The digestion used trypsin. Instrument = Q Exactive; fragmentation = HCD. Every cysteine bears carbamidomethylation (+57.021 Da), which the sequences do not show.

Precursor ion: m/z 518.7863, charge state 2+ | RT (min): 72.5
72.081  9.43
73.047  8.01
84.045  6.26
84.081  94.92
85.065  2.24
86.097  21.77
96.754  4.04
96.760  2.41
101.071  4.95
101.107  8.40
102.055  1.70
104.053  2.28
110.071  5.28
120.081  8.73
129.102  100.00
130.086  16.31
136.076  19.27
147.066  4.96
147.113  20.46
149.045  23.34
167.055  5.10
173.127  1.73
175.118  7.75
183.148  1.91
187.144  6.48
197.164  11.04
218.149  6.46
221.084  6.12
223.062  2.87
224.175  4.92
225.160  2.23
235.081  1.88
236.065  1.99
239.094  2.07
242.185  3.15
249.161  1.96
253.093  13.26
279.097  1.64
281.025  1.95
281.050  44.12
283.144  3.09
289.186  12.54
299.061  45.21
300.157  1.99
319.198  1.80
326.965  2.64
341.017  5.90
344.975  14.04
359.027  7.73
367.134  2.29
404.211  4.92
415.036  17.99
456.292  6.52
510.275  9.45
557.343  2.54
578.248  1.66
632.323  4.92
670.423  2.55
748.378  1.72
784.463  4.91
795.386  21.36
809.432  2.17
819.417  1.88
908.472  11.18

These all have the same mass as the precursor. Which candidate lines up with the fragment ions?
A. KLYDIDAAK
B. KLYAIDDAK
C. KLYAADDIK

A; KLYDIDAAK. b and y ions matched to peaks: 10 for A, 7 for B and 5 for C.

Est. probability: 99%
What each peak is: 84.081 -> immonium K-NH3; 86.097 -> immonium L/I; 101.107 -> a1+; 129.102 -> y1-H2O+; 130.086 -> y1-NH3+; 136.076 -> immonium Y; 147.113 -> y1+; 218.149 -> y2+; 224.175 -> b2-H2O+; 225.160 -> b2-NH3+; 242.185 -> b2+; 289.186 -> y3+; 300.157 -> int IDA; 404.211 -> y4+; 510.275 -> parent-NH3++; 632.323 -> y6+; 748.378 -> b6+; 795.386 -> y7+; 819.417 -> b7+; 908.472 -> y8+